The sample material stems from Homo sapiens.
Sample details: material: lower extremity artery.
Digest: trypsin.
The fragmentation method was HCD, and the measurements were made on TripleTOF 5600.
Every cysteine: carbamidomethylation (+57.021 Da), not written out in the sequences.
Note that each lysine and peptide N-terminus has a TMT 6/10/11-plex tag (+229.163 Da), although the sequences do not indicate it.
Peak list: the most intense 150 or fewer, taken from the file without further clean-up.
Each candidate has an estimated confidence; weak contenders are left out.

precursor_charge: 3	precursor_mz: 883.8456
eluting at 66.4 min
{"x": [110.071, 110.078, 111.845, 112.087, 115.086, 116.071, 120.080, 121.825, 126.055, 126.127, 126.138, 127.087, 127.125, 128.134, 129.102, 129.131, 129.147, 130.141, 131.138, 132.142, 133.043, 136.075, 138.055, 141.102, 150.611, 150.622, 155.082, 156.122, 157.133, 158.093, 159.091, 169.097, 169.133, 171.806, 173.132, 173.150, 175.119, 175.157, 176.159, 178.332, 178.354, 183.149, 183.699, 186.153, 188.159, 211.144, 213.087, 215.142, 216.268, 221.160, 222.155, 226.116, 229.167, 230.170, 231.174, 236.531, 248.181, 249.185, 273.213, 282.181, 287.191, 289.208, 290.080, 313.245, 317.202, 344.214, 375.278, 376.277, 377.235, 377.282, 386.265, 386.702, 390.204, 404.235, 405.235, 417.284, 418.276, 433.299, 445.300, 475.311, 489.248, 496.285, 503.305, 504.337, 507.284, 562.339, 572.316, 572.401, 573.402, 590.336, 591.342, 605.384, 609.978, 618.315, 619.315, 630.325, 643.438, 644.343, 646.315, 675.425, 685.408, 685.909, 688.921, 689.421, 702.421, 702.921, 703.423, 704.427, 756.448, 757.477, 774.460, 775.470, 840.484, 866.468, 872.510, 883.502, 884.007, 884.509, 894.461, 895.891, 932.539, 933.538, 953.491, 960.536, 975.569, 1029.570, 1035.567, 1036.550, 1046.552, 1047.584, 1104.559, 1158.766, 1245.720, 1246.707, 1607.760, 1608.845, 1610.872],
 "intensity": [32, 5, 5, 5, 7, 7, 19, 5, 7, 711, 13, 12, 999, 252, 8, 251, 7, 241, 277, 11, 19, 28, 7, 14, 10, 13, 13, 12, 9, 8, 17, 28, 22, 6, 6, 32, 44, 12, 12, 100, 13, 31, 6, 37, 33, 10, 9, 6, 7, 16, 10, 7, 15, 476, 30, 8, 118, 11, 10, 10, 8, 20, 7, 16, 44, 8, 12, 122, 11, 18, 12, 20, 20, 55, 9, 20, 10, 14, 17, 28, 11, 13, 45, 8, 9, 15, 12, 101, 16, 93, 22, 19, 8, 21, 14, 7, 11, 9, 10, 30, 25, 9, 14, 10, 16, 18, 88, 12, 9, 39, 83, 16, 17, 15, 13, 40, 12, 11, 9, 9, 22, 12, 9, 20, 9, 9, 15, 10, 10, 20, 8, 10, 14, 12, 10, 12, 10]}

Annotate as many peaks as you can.
376.28 y1 +K; 572.40 y3 +PV; 643.44 y4 +A; 757.48 y6 +GG; 872.51 y7 +D; 1035.57 y8 +Y; 1245.72 y10 +PI; 317.20 b1 +S; 404.24 b2 +S; 503.31 b3 +V; 590.34 b4 +S; 703.42 b5 +L; 774.46 b6 +A; 960.54 b7 +W; 1047.58 b8 +S; 702.92 b9++ +K; 685.41 b5-H2O; 756.45 b6-H2O; 1029.57 b8-H2O; 289.21 a1; 475.31 a3; 562.34 a4; 675.43 a5; 932.54 a7; 702.42 internal AWSK; 136.08 imm Y; 159.09 imm W; 230.17 cleaved tag; 126.13 reporter ion; 127.13 reporter ion; 128.13 reporter ion; 129.13 reporter ion; 130.14 reporter ion; 131.14 reporter ion; 132.14 reporter ion 13C; 231.17 cleaved tag 13C; 377.28 y1 13C; 405.24 b2 13C; 573.40 y3 13C; 591.34 b4 13C; 704.43 b5 13C; 775.47 b6 13C; 933.54 a7 13C

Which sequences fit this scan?
1. SSVSLAWSKPIYDGGAPVK 0.99

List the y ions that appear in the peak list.
y1, y3, y4, y6, y7, y8 and y10.

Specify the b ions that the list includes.
b1, b2, b3, b4, b5, b6, b7, b8 and b9.